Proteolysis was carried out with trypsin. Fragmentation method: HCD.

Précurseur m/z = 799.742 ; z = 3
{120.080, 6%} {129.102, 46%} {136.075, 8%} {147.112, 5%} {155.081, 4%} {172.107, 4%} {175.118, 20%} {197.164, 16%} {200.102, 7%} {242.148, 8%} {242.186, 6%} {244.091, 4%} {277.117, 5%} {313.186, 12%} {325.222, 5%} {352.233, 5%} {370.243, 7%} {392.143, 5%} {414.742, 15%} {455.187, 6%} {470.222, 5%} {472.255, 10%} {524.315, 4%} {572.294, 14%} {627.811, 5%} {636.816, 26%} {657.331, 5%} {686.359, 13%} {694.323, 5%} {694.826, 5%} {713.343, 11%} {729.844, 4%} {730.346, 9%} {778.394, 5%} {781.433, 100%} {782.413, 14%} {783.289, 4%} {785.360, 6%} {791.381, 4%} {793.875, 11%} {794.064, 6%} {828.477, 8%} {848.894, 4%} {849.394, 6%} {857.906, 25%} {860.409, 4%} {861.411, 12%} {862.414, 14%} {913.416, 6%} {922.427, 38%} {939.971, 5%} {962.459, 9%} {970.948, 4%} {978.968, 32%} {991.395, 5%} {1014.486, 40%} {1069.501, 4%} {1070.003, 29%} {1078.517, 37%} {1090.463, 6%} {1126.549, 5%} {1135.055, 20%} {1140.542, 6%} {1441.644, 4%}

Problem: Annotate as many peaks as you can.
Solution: 175.118: y1 +R, 828.477: y7, 414.742: y7(2+), 472.255: y8(2+) +D, 572.294: y10(2+) +AE, 636.816: y11(2+) +E, 694.323: y12(2+) +D, 729.844: y13(2+) +A, 793.875: y14(2+) +Q, 857.906: y15(2+) +Q, 922.427: y16(2+) +Q[Deamidated], 978.968: y17(2+) +L, 1014.486: y18(2+) +A, 1078.517: y19(2+) +Q, 1135.055: y20(2+) +I, 242.186: b2 +KI, 370.243: b3 +Q, 627.811: b11(2+), 1126.549: y10-NH3, 848.894: y15-H2O(2+), 849.394: y15-NH3(2+), 913.416: y16-H2O(2+), 1069.501: y19-H2O(2+), 1070.003: y19-NH3(2+), 352.233: b3-H2O, 794.064: parent-NH3(3+), 172.107: internal QA-CO, 200.102: internal QA, 242.148: internal IQ, 313.186: internal IQA, 694.826: y12(2+) iso1

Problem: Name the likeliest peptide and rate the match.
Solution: KIQALQ[Deamidated]QQADEAEDRAQGLQR 0.95

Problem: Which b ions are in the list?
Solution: b2, b3 and b11.